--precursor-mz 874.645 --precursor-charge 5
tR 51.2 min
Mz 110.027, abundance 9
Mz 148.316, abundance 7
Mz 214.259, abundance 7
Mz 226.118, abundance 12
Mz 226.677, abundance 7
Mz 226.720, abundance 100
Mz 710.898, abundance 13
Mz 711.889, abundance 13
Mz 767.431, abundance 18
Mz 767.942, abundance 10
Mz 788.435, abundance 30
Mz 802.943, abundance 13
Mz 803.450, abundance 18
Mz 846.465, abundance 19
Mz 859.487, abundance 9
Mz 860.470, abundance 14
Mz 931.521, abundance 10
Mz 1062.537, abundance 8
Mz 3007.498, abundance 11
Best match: [+229.1629]-VDK[+229.1629]ETLEM[+15.9949]LASLGM[+15.9949]SDTSGISAVEPQQAMAPIAAFGGR, speculative, 30% or [+229.1629]-VDK[+229.1629]ETLEM[+15.9949]LASLGMSDTSGISAVEPQQAM[+15.9949]APIAAFGGR, speculative, 25%
The site of the modification is ambiguous.
Measured neutral mass: 4368.189 Da
Matched peaks for the first candidate: b8++ 710.898 | b9++ 767.431 | b9++ iso1 767.942 | y8 788.435 | b10++ 802.943 | b10++ iso1 803.450 | b11++ 846.465 | y9 859.487 | b13++ 931.521

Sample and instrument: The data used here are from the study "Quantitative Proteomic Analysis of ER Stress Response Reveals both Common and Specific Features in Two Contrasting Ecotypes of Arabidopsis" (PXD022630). Derived from Arabidopsis thaliana. Sample conditions: material: whole seedlings. Cleavage enzyme: trypsin. The instrument was Q Exactive, and the fragmentation method was HCD.